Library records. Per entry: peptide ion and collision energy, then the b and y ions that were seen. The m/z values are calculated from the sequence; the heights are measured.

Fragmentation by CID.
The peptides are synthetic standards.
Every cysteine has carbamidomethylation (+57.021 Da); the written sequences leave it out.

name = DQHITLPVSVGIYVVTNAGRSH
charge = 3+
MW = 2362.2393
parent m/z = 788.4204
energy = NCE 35
(228.619,1) (y4++)
(243.109,1) (y2)
(244.093,1) (b2)
(247.622,1) (b4++)
(264.138,1) (y5++)
(298.145,1) (b5++)
(321.159,1) (y6++)
(371.683,1) (y7++)
(381.152,13) (b3)
(399.210,1) (y3)
(403.214,1) (b7++)
(421.217,1) (y8++)
(452.748,1) (b8++)
(456.231,4) (y4)
(470.752,1) (y9++)
(494.236,12) (b4)
(496.264,1) (b9++)
(527.268,4) (y5)
(552.283,2) (y10++)
(574.309,2) (b11++)
(595.283,4) (b5)
(608.825,1) (y11++)
(630.851,3) (b12++)
(637.336,1) (y12++)
(641.311,6) (y6)
(686.870,2) (y13++)
(712.383,3) (b13++)
(730.386,3) (y14++)
(742.359,11) (y7)
(779.920,1) (y15++)
(805.420,1) (b7)
(811.451,1) (b15++)
(828.447,54) (y16++)
(841.427,11) (y8)
(861.975,1) (b16++)
(884.989,16) (y17++)
(904.489,2) (b8)
(935.513,100) (y18++)
(940.496,7) (y9)
(954.515,2) (b18++)
(983.026,3) (b19++)
(992.055,42) (y19++)
(1061.076,12) (b20++)
(1090.589,1) (b10)
(1103.559,7) (y10)
(1104.592,12) (b21++)
(1124.614,1) (y21++)
(1147.611,3) (b11)
(1216.643,1) (y11)
(1260.695,2) (b12)
(1273.665,3) (y12)
(1372.733,1) (y13)
(1423.758,1) (b13)
(1459.765,1) (y14)
(1522.826,1) (b14)
(1558.834,1) (y15)
(1621.895,1) (b15)
(1655.886,1) (y16)
(1722.943,1) (b16)
(1768.970,1) (y17)
(1836.985,1) (b17)
(1870.018,1) (y18)
(1908.023,1) (b18)
(1965.044,1) (b19)
END

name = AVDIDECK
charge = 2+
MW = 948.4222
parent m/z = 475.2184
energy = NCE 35
(147.113,1) (y1)
(171.113,15) (b2)
(276.110,1) (y4++)
(286.140,11) (b3)
(307.143,2) (y2)
(332.652,1) (y5++)
(390.166,2) (y6++)
(399.224,7) (b4)
(436.186,4) (y3)
(439.700,2) (y7++)
(514.251,3) (b5)
(551.213,19) (y4)
(643.293,2) (b6)
(664.297,12) (y5)
(779.324,100) (y6)
(803.324,4) (b7)
(878.392,1) (y7)
END

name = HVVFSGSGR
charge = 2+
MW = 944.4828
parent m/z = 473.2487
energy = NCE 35
(175.119,1) (y1)
(232.117,1) (y5++)
(232.140,1) (y2)
(237.135,40) (b2)
(242.139,1) (b4++)
(305.651,1) (y6++)
(319.172,3) (y3)
(336.203,7) (b3)
(355.185,1) (y7++)
(376.194,3) (y4)
(404.719,1) (y8++)
(463.226,6) (y5)
(483.271,1) (b4)
(570.303,1) (b5)
(610.294,26) (y6)
(627.325,1) (b6)
(709.363,100) (y7)
(714.357,1) (b7)
(771.378,1) (b8)
(808.431,14) (y8)
END

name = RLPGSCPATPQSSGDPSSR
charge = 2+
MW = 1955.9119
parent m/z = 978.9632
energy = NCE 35
(349.183,1) (y3)
(367.245,1) (b3)
(424.267,1) (b4)
(446.236,88) (y4)
(470.737,1) (b9++)
(509.233,1) (y10++)
(511.299,1) (b5)
(519.263,1) (b10++)
(561.263,1) (y5)
(583.293,1) (b11++)
(595.276,1) (y12++)
(618.284,1) (y6)
(670.325,1) (b13++)
(671.329,2) (b6)
(705.316,1) (y7)
(756.349,1) (b15++)
(767.334,1) (y15++)
(768.382,1) (b7)
(792.348,1) (y8)
(795.844,1) (y16++)
(839.419,1) (b8)
(844.371,1) (y17++)
(848.391,1) (b17++)
(891.907,1) (b18++)
(900.913,1) (y18++)
(940.467,4) (b9)
(1017.460,2) (y10)
(1037.520,1) (b10)
(1118.507,1) (y11)
(1165.578,1) (b11)
(1252.610,1) (b12)
(1286.597,3) (y13)
(1339.642,1) (b13)
(1396.664,1) (b14)
(1446.628,1) (y14)
(1511.691,100) (b15)
(1533.660,1) (y15)
(1590.681,1) (y16)
(1608.744,1) (b16)
(1687.734,1) (y17)
(1782.807,1) (b18)
(1800.818,1) (y18)
END

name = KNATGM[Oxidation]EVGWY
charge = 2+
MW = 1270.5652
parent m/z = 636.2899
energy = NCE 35
(182.081,3) (y1)
(243.145,1) (b2)
(310.147,1) (b6++)
(314.182,2) (b3)
(368.160,7) (y2)
(415.230,4) (b4)
(424.203,1) (b8++)
(425.182,10) (y3)
(452.713,1) (b9++)
(472.251,4) (b5)
(524.250,7) (y4)
(545.753,100) (b10++)
(619.287,7) (b6)
(653.293,2) (y5)
(748.329,9) (b7)
(800.328,1) (y6)
(847.398,37) (b8)
(857.350,4) (y7)
(904.419,17) (b9)
(958.398,4) (y8)
(1029.435,2) (y9)
(1090.499,21) (b10)
(1143.478,1) (y10)
END

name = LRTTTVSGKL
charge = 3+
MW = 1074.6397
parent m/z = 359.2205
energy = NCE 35
(132.102,21) (y1)
(159.113,3) (y3++)
(186.124,1) (b3++)
(202.629,6) (y4++)
(236.648,7) (b4++)
(252.163,27) (y5++)
(260.197,4) (y2)
(270.192,4) (b2)
(287.171,16) (b5++)
(317.218,38) (y3)
(336.706,91) (b6++)
(353.211,80) (y7++)
(371.240,12) (b3)
(380.222,43) (b7++)
(404.250,100) (y4)
(408.732,3) (b8++)
(472.288,27) (b4)
(481.785,21) (y9++)
(503.319,21) (y5)
(573.336,21) (b5)
(604.366,23) (y6)
(672.404,2) (b6)
(816.457,1) (b8)
END

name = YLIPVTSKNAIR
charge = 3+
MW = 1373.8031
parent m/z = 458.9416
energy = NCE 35
(175.119,2) (y1)
(180.124,1) (y3++)
(237.145,1) (y4++)
(277.155,37) (b2)
(288.203,1) (y2)
(301.193,1) (y5++)
(344.709,1) (y6++)
(359.240,1) (y3)
(390.239,11) (b3)
(395.233,2) (y7++)
(444.767,3) (y8++)
(451.771,1) (b8++)
(473.283,2) (y4)
(487.292,1) (b4)
(493.293,66) (y9++)
(544.311,1) (b10++)
(549.835,100) (y10++)
(586.360,1) (b5)
(601.378,1) (y5)
(606.377,17) (y11++)
(687.408,2) (b6)
(688.410,2) (y6)
(774.440,1) (b7)
(789.458,1) (y7)
(888.526,1) (y8)
(902.535,1) (b8)
(985.579,1) (y9)
END

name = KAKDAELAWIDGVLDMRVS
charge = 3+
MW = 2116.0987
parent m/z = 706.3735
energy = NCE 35
(200.139,1) (b2)
(205.118,1) (y2)
(222.134,1) (b4++)
(304.147,1) (y5++)
(322.174,1) (b6++)
(328.234,2) (b3)
(360.689,1) (y6++)
(361.219,11) (y3)
(378.716,1) (b7++)
(410.223,1) (y7++)
(414.235,4) (b8++)
(438.734,1) (y8++)
(443.261,3) (b4)
(492.260,40) (y4)
(496.247,3) (y9++)
(507.274,24) (b9++)
(514.298,5) (b5)
(552.790,5) (y10++)
(563.816,63) (b10++)
(607.287,67) (y5)
(621.330,48) (b11++)
(643.341,18) (b6)
(645.829,11) (y11++)
(649.841,15) (b12++)
(681.348,9) (y12++)
(699.375,3) (b13++)
(720.371,83) (y6)
(737.890,2) (y13++)
(755.917,100) (b14++)
(756.425,100) (b7)
(802.411,2) (y14++)
(813.430,54) (b15++)
(819.439,14) (y7)
(827.462,24) (b8)
(837.930,4) (y15++)
(876.461,36) (y8)
(878.951,20) (b16++)
(895.443,3) (y16++)
(957.001,56) (b17++)
(959.491,3) (y17++)
(991.488,52) (y9)
(995.009,6) (y18++)
(1006.535,16) (b18++)
(1013.541,17) (b9)
(1104.572,12) (y10)
(1126.625,7) (b10)
(1241.652,2) (b11)
(1290.651,2) (y11)
(1298.674,1) (b12)
(1361.688,1) (y12)
(1397.742,1) (b13)
(1474.772,1) (y13)
(1625.853,1) (b15)
(1756.894,1) (b16)
END

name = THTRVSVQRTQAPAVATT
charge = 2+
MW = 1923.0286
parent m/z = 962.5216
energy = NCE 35
(292.150,1) (y3)
(340.162,2) (b3)
(391.219,1) (y4)
(462.256,1) (y5)
(496.263,9) (b4)
(508.280,1) (y10++)
(533.299,3) (b9++)
(559.309,11) (y6)
(572.309,1) (y11++)
(583.823,5) (b10++)
(595.331,4) (b5)
(621.844,3) (y12++)
(630.346,12) (y7)
(665.360,7) (y13++)
(682.363,2) (b6)
(683.371,16) (b12++)
(714.894,6) (y14++)
(731.897,7) (b13++)
(767.416,10) (b14++)
(781.432,11) (b7)
(792.944,10) (y15++)
(816.950,20) (b15++)
(843.468,44) (y16++)
(852.469,22) (b16++)
(859.452,11) (y9)
(902.992,28) (b17++)
(909.490,36) (b8)
(911.998,100) (y17++)
(1015.553,7) (y10)
(1065.591,6) (b9)
(1143.612,6) (y11)
(1166.639,1) (b10)
(1242.680,6) (y12)
(1294.698,2) (b11)
(1329.712,17) (y13)
(1365.735,3) (b12)
(1428.781,17) (y14)
(1533.824,1) (b14)
(1584.882,1) (y15)
(1685.929,1) (y16)
END

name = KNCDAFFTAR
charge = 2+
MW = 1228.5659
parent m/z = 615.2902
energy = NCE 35
(175.119,1) (y1)
(243.145,4) (b2)
(246.156,2) (y2)
(295.124,1) (b5++)
(321.174,1) (y5++)
(347.204,11) (y3)
(403.176,2) (b3)
(414.206,1) (y7++)
(494.221,23) (y8++)
(494.272,23) (y4)
(518.203,22) (b4)
(528.234,1) (b9++)
(551.243,11) (y9++)
(589.240,4) (b5)
(641.341,21) (y5)
(712.378,50) (y6)
(736.308,5) (b6)
(827.405,30) (y7)
(883.377,5) (b7)
(984.424,2) (b8)
(987.435,44) (y8)
(1055.462,6) (b9)
(1101.478,100) (y9)
END

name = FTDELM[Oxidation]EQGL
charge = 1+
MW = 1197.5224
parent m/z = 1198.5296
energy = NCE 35
(364.150,1) (b3)
(446.225,1) (y4)
(493.193,2) (b4)
(593.260,18) (y5)
(606.277,7) (b5)
(706.344,11) (y6)
(753.312,22) (b6)
(835.387,4) (y7)
(882.355,33) (b7)
(950.414,7) (y8)
(1010.414,100) (b8)
(1051.461,2) (y9)
(1067.435,39) (b9)
END

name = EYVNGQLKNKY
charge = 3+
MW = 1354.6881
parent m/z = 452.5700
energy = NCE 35
(182.081,4) (y1)
(276.661,3) (y4++)
(293.113,1) (b2)
(310.176,1) (y2)
(333.203,2) (y5++)
(392.182,2) (b3)
(397.232,4) (y6++)
(424.219,4) (y3)
(425.743,72) (y7++)
(482.764,100) (y8++)
(523.767,13) (b9++)
(532.298,26) (y9++)
(552.314,1) (y4)
(563.246,2) (b5)
(665.398,1) (y5)
(691.305,3) (b6)
(793.457,1) (y6)
(804.389,1) (b7)
(850.478,1) (y7)
(1046.526,1) (b9)
END